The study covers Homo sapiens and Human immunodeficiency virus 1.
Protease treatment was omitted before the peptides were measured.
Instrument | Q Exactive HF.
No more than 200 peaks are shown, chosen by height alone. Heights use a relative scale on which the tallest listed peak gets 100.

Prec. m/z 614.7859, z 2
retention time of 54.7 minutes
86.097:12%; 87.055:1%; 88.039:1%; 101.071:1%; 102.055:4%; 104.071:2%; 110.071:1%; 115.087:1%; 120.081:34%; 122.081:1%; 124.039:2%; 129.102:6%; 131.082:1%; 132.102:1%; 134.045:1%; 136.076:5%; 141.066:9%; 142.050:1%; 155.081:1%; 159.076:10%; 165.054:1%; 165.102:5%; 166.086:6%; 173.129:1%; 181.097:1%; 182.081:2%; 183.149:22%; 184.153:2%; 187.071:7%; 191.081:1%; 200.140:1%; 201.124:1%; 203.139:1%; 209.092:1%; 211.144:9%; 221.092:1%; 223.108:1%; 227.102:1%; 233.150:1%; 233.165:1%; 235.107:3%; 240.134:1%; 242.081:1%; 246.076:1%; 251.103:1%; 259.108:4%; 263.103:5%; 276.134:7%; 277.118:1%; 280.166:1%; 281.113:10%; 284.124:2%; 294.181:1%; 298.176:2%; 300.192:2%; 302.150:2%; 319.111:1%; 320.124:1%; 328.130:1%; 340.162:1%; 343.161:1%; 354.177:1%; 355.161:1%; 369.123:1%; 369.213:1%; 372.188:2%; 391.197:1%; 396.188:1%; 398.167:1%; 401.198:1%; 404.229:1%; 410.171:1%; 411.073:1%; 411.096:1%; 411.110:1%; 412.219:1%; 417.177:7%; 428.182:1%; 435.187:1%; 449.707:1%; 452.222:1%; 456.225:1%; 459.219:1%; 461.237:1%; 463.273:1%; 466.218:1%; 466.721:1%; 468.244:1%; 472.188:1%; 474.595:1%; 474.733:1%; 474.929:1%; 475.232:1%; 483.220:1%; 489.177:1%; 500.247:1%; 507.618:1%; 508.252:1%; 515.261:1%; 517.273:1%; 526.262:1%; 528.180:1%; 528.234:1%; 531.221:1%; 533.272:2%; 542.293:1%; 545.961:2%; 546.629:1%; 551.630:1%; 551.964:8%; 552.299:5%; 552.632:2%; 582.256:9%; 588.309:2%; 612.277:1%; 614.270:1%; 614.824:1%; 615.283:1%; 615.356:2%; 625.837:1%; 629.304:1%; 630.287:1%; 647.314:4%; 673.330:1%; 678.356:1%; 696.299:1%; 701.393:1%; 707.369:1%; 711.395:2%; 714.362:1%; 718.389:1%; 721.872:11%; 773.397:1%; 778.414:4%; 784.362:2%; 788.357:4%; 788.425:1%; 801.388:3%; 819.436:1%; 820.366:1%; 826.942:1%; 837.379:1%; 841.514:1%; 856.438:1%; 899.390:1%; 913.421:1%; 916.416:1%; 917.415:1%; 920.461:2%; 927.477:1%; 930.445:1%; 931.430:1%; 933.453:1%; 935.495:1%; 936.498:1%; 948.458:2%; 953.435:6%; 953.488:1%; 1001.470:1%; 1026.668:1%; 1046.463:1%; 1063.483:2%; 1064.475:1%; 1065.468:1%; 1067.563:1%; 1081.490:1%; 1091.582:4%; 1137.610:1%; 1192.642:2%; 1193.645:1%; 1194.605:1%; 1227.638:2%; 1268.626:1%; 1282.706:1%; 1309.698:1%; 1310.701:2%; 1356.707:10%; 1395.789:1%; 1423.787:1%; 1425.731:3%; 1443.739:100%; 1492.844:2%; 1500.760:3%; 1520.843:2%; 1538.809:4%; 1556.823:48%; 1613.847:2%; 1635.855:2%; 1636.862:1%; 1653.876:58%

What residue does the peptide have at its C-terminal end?
That is phenylalanine (F).

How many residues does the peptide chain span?
It has 10 residues.

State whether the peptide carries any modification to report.
No, there is none to report.

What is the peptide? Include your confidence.
1) FQKENPGFDF (very high, 99%)

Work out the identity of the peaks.
166.09 y1, 281.11 y2, 428.18 y3, 582.26 y5, 696.30 y6, 953.44 y8, 1081.49 y9, 276.13 b2, 404.23 b3, 533.27 b4, 647.31 b5, 801.39 b7, 401.20 b7++, 948.46 b8, 474.73 b8++, 1063.48 b9, 263.10 y2-H2O, 410.17 y3-H2O, 259.11 b2-NH3, 515.26 b4-H2O, 629.30 b5-H2O, 630.29 b5-NH3, 784.36 b7-NH3, 930.45 b8-H2O, 931.43 b8-NH3, 466.22 b8-NH3++, 1046.46 b9-NH3, 773.40 a7, 920.46 a8, 87.06 immonium N, 88.04 immonium D, 101.07 immonium Q, 102.06 immonium E, 120.08 immonium F
Probable second peptide in the scan: GEPLSYTRFSLARQVD, 3+, precursor 613.65. Ions: 134.05 y1, 187.07 b2, 284.12 b3, 517.27 y4, 588.31 y5, 701.39 y6, 788.43 y7, 935.50 y8, 1192.64 y10